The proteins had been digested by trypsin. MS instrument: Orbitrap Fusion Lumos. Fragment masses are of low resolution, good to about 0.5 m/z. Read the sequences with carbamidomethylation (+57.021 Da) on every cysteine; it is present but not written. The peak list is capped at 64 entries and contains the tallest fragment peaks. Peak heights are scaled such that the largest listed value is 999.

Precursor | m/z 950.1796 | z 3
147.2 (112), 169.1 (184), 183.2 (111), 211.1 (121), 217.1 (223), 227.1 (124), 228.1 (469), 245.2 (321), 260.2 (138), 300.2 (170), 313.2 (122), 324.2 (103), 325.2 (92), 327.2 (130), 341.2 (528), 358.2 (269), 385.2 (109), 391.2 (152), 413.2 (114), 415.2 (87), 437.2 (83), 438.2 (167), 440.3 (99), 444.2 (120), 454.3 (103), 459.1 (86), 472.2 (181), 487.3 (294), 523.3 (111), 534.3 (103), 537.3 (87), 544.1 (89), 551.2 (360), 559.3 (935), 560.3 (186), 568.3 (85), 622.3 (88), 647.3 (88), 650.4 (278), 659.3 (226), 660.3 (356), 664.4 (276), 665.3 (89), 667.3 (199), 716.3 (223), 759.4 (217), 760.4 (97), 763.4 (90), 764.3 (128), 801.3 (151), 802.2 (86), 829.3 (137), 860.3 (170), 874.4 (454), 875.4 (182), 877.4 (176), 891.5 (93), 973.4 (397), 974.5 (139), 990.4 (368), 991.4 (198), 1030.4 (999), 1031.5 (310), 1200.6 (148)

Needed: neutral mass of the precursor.
Neutral mass: 2847.517 Da; formula: (m/z − 1.00728) × 3.

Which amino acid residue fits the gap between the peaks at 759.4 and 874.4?
The spacing of 115.0 matches aspartate (D), whose residue mass is 115.0.

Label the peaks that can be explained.
| m/z | ion |
|---|---|
| 147.2 | y1 |
| 211.1 | b2-NH3 |
| 228.1 | b2 |
| 260.2 | y2 |
| 327.2 | b3 |
| 391.2 | y3 |
| 444.2 | y4-H2O |
| 559.3 | y5 |
| 560.3 | y5 isotope |
| 660.3 | y6 |
| 667.3 | b6 |
| 759.4 | y7 |
| 760.4 | y7 isotope |
| 764.3 | b7 |
| 860.3 | b8-NH3 |
| 874.4 | y8 |
| 875.4 | y8 isotope |
| 877.4 | b8 |
| 973.4 | y9 |
| 974.5 | y9 isotope |
| 990.4 | b9 |
| 991.4 | b9 isotope |
| 1030.4 | y10 |
| 1031.5 | y10 isotope |
| 1200.6 | y12 |

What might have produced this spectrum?
LNVPENPIIPFIEGDGIGVDVTPAMLK
ID confidence: 0.99

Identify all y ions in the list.
y1, y2, y3, y5, y6, y7, y8, y9, y10 and y12.

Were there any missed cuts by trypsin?
Zero missed sites.